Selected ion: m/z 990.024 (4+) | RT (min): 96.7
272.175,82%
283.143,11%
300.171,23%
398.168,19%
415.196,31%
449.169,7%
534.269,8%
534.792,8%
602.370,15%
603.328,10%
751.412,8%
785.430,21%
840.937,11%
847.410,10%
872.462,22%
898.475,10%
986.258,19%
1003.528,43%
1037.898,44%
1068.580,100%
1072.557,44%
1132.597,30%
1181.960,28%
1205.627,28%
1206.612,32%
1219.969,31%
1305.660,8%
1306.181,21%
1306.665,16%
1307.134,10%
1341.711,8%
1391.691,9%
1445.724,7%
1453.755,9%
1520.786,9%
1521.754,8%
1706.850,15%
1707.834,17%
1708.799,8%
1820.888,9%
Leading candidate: WLDFGEVATQEALKLIHPIDNITFHPVSPVVNNSR (prob. 90%)
Molecular formula: C181H278N48O52
Backbone bonds with an ion: 12 of 34
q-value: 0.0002
Protein's organism: Mus musculus
Residues whose order the peaks leave open: W1-L2, G5-V7, A8-H17, P18-I19, N21-I22, T23-F24, P26-V27, P29-R35
Ion assignments: y7 = 785.43; y8 = 872.46; y10 = 1068.58; y10²⁺ = 534.79; y11 = 1205.63; y11²⁺ = 603.33; y13 = 1453.76; y15²⁺ = 840.94; y16²⁺ = 898.48; y18²⁺ = 1003.53; y31³⁺ = 1132.60; y33³⁺ = 1219.97; b2 = 300.17; b3 = 415.20; b7 = 847.41; a2 = 272.18; int DFGE = 449.17

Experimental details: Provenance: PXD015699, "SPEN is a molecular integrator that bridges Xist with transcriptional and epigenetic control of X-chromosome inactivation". Organism(s): Mus musculus. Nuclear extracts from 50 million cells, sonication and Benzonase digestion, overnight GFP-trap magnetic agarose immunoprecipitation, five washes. The sample: material: nuclear extract; extract: GFP-trap immunoprecipitate. For digestion, trypsin was used. MS instrument: Q Exactive HF-X | fragmentation: HCD.